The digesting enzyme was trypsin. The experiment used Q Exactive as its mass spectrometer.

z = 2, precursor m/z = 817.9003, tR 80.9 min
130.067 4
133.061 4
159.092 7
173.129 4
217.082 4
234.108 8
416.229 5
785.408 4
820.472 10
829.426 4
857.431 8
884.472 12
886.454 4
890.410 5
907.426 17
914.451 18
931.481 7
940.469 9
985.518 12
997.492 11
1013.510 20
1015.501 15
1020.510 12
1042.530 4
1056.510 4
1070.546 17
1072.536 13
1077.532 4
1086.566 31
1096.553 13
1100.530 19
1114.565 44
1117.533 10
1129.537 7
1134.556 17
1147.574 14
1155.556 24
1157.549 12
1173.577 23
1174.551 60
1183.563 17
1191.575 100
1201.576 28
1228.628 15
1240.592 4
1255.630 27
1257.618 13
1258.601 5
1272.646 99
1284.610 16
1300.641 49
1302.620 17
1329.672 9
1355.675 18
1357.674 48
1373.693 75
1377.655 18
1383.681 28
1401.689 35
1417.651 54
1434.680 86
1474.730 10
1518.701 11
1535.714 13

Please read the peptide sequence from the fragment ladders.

The 2+ precursor at m/z 817.9003 corresponds to a neutral mass of 1633.786 Da.

y series read C-terminus first; origin at water plus a proton (19.018):
y1 133.061: +114.043 = N
y2 234.108: +101.047 = T
y? 907.426: +673.318 = an unassigned stretch
y? 1020.510: +113.084 = L/I
y? 1134.556: +114.046 = N
y? 1191.575: +57.019 = G
y? 1377.655: +186.080 = W
y? 1434.680: +57.025 = G
y? 1535.714: +101.034 = T
Whole peptide (MH+) minus the last y ion: 99.08 = V

With a proton (1.007) as the starting point, the b ladder from the N-terminus reads:
b? 884.472: +883.465 = an unassigned stretch
b? 1013.510: +129.038 = E
b? 1114.565: +101.055 = T
b? 1300.641: +186.076 = W
b? 1401.689: +101.048 = T
Beyond the last b ion, up to the whole peptide (MH+, less water): 215.09 = a gap, perhaps N + T, or Q + S

b 884.472 plus y 907.426 differs from the neutral mass plus two protons by 156.10 = R

VTGWGNLRETWTTN, calculated mass 1633.785 Da, is the peptide that was matched. Caveat: nothing in these steps tells L from I.

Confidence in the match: 99%
Assigned peaks:
1191.58: y10
1272.65: a11
1434.68: y12
1373.69: a12
1174.55: y10-NH3
1417.65: y12-NH3
1300.64: b11
1114.57: b10
1401.69: b12
1086.57: a10
1383.68: b12-H2O
1013.51: b9
1377.66: y11
1134.56: y9
907.43: y7
1535.71: y13
1096.55: b10-H2O
985.52: a9
884.47: b8
1020.51: y8
1518.70: y13-NH3
1117.53: y9-NH3
234.11: y2
159.09: imm W
133.06: y1
217.08: y2-NH3
173.13: a2